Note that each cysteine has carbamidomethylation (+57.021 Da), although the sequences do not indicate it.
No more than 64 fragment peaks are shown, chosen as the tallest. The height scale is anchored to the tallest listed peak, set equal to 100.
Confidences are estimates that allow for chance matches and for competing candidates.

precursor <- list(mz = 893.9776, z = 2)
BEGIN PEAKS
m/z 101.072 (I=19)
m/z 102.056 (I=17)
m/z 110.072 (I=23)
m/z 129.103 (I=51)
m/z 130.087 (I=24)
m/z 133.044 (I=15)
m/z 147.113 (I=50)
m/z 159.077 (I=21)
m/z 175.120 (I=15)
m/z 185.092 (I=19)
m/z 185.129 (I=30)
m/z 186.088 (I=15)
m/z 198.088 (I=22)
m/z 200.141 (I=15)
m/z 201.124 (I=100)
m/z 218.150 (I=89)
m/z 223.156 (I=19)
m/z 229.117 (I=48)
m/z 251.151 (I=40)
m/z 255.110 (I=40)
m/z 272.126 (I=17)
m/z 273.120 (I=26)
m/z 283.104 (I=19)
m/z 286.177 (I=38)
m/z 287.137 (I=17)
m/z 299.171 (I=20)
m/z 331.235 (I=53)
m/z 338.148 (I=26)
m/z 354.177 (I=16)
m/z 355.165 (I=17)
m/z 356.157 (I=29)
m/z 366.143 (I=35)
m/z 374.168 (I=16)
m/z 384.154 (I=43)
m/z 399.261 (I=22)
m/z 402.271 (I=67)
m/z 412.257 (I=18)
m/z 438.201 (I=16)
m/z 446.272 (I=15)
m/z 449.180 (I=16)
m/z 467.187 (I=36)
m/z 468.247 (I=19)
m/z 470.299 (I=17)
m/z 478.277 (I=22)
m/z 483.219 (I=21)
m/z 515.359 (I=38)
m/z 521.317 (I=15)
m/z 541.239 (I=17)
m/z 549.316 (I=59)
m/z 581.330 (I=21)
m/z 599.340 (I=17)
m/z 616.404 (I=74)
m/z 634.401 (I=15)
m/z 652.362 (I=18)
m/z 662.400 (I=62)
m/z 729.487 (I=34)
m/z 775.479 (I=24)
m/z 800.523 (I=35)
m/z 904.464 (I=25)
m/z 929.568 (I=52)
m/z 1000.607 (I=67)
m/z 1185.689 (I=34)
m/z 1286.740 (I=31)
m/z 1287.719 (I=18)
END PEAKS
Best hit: VEGGGTTGQAEAITLAIAK
Assignment confidence: very high, 99%
Chemical formula: C76H131N21O28
Theoretical neutral mass: 1785.9472 Da
Matched intensity: 56%
Cleavages seen: 13 of 18
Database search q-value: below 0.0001
What each peak is: 201.124 -> a2; 218.150 -> y2; 616.404 -> y6; 402.271 -> y4; 1000.607 -> y10; 331.235 -> y3; 929.568 -> y9; 129.103 -> y1-H2O; 147.113 -> y1; 229.117 -> b2; 286.177 -> internal-AIT; 515.359 -> y5; 800.523 -> y8; 729.487 -> y7; 1185.689 -> y12; 1286.740 -> y13; 185.129 -> internal-AI; 273.120 -> internal-GGGT; 130.087 -> y1-NH3; 399.261 -> internal-AITL; 483.219 -> b6-H2O; 159.077 -> internal-GT; 101.072 -> Imm-Q; 272.126 -> internal-AEA; 102.056 -> Imm-E; 287.137 -> internal-TGQ; 186.088 -> internal-GQ; 200.141 -> y2-H2O

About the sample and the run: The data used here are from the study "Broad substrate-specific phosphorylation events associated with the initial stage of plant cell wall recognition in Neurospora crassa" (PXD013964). The analysed material came from Neurospora crassa. Recorded for this sample: strain: FGSC 2489; genotype: wild type; medium: Vogel's salts, pre-grown on 2% sucrose; treatment: D-xylose; dose: 2 mM; time: 2 minute. For digestion, trypsin was used. Recorded on Q Exactive.